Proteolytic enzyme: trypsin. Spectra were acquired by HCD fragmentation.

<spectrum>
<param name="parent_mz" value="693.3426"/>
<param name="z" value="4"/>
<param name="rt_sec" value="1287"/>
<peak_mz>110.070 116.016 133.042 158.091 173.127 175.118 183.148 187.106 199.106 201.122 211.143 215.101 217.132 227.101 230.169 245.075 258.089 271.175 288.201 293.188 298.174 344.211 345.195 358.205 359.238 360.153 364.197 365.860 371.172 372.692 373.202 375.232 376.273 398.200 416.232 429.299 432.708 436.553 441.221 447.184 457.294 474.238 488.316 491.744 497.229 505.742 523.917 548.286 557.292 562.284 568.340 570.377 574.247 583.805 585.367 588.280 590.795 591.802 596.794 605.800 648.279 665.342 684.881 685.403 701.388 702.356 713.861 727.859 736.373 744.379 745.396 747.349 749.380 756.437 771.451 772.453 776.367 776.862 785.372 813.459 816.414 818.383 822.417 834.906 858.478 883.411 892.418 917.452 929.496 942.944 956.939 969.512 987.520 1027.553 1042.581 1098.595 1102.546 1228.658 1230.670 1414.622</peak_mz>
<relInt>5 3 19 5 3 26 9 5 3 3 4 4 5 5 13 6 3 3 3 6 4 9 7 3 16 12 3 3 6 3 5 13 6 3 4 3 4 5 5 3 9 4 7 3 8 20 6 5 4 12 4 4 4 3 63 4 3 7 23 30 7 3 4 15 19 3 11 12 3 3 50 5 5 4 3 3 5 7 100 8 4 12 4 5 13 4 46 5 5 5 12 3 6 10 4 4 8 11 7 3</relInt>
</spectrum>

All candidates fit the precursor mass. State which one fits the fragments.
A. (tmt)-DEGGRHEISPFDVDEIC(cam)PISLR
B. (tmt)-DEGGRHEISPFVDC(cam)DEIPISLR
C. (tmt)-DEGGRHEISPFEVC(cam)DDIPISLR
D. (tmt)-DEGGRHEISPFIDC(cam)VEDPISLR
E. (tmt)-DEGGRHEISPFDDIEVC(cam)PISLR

Answer: A, (tmt)-DEGGRHEISPFDVDEIC(cam)PISLR. The number of matched b and y ions is 27 for A, 19 for B, 17 for C, 17 for D and 21 for E.

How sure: secure, 99%
Interpreted peaks: imm. H = 110.070 | imm. C(cam) = 133.042 | y1-NH3 = 158.091 | int(IS-CO) = 173.127 | y1 = 175.118 | int(PI-CO) = 183.148 | int(DV-CO) = 187.106 | int(IS) = 201.122 | int(PI) = 211.143 | int(DV) = 215.101 | cleaved tag = 230.169 | int(DE) = 245.075 | int(C(cam)P) = 258.089 | y2-NH3 = 271.175 | y2 = 288.201 | y5²⁺ = 293.188 | int(ISP) = 298.174 | b1 = 345.195 | y3-NH3 = 358.205 | int(PFD) = 360.153 | y6-H2O²⁺ = 364.197 | int(IC(cam)P) = 371.172 | b5²⁺ = 372.692 | y6²⁺ = 373.202 | y3 = 375.232 | b6-NH3²⁺ = 432.708 | b10³⁺ = 436.553 | b6²⁺ = 441.221 | int(SPFD) = 447.184 | b2 = 474.238 | y4 = 488.316 | b7-NH3²⁺ = 497.229 | b7²⁺ = 505.742 | b12³⁺ = 523.917 | b8²⁺ = 562.284 | y5-NH3 = 568.340 | int(PFDVD) = 574.247 | y5 = 585.367 | b4 = 588.280 | b9-H2O²⁺ = 596.794 | b9²⁺ = 605.800 | b11²⁺ = 727.859 | b5 = 744.379 | y6 = 745.396 | b12-H2O²⁺ = 776.367 | b12-NH3²⁺ = 776.862 | b12²⁺ = 785.372 | b13²⁺ = 834.906 | y7 = 858.478 | b14-H2O²⁺ = 883.411 | b14²⁺ = 892.418 | b15²⁺ = 956.939 | y8-H2O = 969.512 | y8 = 987.520 | y9 = 1102.546